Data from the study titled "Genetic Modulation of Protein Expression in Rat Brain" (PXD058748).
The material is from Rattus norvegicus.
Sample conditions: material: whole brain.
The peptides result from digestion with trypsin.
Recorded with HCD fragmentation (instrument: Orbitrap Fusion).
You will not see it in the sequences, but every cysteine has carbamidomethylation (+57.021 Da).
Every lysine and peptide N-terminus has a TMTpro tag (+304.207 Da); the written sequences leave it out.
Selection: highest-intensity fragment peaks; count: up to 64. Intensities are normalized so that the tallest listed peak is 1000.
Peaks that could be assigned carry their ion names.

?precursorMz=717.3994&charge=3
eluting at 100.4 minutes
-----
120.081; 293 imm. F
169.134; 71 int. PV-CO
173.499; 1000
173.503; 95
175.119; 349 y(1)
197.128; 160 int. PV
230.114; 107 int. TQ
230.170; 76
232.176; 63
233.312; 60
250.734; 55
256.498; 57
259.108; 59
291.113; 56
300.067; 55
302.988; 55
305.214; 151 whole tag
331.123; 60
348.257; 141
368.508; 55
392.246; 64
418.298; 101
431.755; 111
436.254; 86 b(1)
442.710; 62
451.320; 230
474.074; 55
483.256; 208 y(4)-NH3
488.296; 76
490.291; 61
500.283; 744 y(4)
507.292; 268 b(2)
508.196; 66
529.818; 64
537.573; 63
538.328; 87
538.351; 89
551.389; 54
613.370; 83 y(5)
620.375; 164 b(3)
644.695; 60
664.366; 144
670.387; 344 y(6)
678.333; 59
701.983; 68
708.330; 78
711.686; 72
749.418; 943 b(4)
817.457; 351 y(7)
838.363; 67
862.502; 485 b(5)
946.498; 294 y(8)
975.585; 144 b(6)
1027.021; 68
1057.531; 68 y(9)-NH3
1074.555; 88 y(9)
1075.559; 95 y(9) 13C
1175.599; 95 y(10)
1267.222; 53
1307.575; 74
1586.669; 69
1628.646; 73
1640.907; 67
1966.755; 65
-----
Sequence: MALELLTQEFGIPVER
Chance of being right: 99%
Alternatives: none close
Calculated mass: 2149.1778 Da | Precursor error: -0.6 ppm | Matched intensity: 58% | Bond coverage: 13 of 15 | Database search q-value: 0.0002 | Protein match: Alanine--tRNA ligase, cytoplasmic (Aars1, P50475) | Position in protein: 117-132 | Measured neutral mass: 2149.176 Da